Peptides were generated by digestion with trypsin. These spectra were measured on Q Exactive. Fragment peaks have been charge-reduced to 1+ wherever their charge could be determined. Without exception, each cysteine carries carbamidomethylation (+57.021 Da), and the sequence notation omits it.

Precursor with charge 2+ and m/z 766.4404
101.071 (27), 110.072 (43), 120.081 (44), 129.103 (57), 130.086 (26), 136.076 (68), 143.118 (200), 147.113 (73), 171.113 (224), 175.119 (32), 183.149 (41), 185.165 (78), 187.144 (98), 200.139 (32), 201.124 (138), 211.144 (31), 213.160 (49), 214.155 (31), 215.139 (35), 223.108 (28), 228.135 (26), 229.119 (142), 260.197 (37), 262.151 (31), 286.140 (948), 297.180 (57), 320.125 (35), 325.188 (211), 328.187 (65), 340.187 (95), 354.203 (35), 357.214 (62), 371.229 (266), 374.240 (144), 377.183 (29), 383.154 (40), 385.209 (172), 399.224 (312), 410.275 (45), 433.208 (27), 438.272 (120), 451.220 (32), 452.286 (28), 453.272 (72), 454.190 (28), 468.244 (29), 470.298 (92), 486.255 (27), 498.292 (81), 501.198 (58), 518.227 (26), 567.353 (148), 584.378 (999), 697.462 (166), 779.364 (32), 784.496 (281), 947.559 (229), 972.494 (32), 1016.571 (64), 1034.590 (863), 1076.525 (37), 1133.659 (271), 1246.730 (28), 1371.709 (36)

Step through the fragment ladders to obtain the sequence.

The precursor m/z of 766.4404 at charge 2+ translates to a neutral mass of 1530.866 Da.

y series, C-terminal end first, starting from the mass of water plus a proton (19.018):
y1 147.113: +128.095 = K
y2 260.197: +113.084 = L/I
y3 374.240: +114.043 = N
y5 584.378: +210.138 = a gap that fits L/I + P (order open)
y6 697.462: +113.084 = L/I
y7 784.496: +87.034 = S
y8 947.559: +163.063 = Y
y9 1034.590: +87.031 = S
y10 1133.659: +99.069 = V
Spacing between the final y ion and MH+: 398.21 = a gap, left open

b series, N-terminal residue first, counted from a proton (1.007):
b2 171.113: +170.106 = a gap that fits A + V, or G + L/I (order open)
b3 286.140: +115.027 = D
b4 399.224: +113.084 = L/I
b5 498.292: +99.068 = V

What the steps support is [170.106 Da]DLVSYSL[210.138 Da]NLK; they leave the rest open. Leu and Ile weigh the same, so both are written L.

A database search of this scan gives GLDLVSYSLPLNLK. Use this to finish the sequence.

- GL: calculated 170.106, observed 170.106
- PL: calculated 210.137, observed 210.138
The peptide's calculated mass is 1530.866 Da.

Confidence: 99%
Assignments:
584.378,y5
286.140,b3
1034.590,y9
399.224,b4
784.496,y7
1133.659,y10
371.229,a4
947.559,y8
171.113,b2
325.188,internal PLN
143.118,a2
697.462,y6
567.353,y5-NH3
374.240,y3
229.119,internal LD
201.124,internal SL
438.272,internal LPLN
470.298,y4-NH3
498.292,b5
185.165,internal LV-CO
147.113,y1
136.076,Imm-Y
328.187,internal DLV
1016.571,y9-H2O
357.214,y3-NH3
129.103,y1-H2O
213.160,internal LV
183.149,internal LP-CO
260.197,y2
451.220,internal SYSL
200.139,internal LN-CO
211.144,internal LP
130.086,y1-NH3
228.135,internal LN